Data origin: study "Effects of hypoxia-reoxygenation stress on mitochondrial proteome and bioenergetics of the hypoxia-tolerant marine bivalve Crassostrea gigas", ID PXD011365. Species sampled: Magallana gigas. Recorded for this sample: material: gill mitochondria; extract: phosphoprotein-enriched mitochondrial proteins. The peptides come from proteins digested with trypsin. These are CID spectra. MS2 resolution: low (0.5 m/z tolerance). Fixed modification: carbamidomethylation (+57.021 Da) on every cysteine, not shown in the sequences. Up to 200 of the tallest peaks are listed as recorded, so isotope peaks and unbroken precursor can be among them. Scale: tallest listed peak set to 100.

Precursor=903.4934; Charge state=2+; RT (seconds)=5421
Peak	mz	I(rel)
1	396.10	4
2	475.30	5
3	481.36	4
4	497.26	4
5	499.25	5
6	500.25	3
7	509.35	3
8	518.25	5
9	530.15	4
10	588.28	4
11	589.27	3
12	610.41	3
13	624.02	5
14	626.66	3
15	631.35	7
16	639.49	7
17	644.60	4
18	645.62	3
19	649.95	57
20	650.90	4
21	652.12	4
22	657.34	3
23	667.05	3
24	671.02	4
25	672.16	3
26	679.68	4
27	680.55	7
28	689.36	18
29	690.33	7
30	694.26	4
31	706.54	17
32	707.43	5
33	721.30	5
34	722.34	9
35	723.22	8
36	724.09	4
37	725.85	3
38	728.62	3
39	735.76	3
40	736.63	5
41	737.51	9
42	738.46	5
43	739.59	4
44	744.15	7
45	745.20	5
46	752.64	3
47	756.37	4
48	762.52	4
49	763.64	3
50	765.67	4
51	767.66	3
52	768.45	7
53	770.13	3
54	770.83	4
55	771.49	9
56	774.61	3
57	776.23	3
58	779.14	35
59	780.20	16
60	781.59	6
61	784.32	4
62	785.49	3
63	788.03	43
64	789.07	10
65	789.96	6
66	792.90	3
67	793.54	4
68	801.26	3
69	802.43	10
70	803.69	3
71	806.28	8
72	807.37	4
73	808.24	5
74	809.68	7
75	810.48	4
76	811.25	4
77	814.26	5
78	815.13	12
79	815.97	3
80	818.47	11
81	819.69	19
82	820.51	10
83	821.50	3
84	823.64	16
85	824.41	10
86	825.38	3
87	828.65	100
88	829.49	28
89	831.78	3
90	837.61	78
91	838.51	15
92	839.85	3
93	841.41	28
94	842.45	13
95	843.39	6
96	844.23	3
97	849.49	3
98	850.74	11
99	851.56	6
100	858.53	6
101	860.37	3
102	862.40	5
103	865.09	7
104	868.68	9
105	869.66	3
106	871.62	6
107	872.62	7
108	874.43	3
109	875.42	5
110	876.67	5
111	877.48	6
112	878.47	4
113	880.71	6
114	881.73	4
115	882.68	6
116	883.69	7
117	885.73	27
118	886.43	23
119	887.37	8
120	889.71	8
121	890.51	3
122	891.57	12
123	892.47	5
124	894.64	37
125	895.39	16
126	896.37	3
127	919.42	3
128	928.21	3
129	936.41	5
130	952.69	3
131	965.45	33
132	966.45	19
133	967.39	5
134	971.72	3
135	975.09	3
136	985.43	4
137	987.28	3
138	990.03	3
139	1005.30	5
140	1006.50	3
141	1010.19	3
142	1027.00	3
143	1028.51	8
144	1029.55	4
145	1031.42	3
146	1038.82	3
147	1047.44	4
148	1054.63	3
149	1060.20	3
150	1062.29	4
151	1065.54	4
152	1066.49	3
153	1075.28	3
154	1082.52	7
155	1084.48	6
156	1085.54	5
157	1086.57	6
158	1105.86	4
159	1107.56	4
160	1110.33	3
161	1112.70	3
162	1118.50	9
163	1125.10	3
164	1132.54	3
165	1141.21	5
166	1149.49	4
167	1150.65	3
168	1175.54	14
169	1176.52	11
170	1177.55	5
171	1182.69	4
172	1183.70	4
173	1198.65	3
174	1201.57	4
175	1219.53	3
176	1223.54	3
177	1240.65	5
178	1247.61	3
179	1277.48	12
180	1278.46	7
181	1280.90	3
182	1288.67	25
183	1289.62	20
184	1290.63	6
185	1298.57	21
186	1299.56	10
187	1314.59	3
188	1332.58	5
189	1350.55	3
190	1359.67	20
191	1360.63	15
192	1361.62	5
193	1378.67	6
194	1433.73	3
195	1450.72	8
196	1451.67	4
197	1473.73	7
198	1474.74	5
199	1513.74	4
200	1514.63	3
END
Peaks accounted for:
  837.61 b17++
  788.03 b16++
  894.64 prec-H2O++
  965.45 b10
  841.41 y8
  1288.67 b13
  1289.62 b13 13C
  1359.67 b14
  966.45 b10 13C
  1360.63 b14 13C
  1175.54 b12
  842.45 y8 13C
  818.47 y16++
  1176.52 b12 13C
  737.51 b15++
  722.34 b7
  1450.72 y14
  631.35 y6
  1473.73 b15
  1084.48 y11
  1085.54 y11 13C
  1474.74 b15 13C
  518.25 y5
  1451.67 y14 13C
Best match: GIGQPIRGDAPLLANTVN [confident]
PTMs: none
Formula: C78H132N24O25
Calculated mass: 1804.9795 Da
Backbone bonds with an ion: 10 of 17
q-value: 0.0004
Measured neutral mass: 1804.972 Da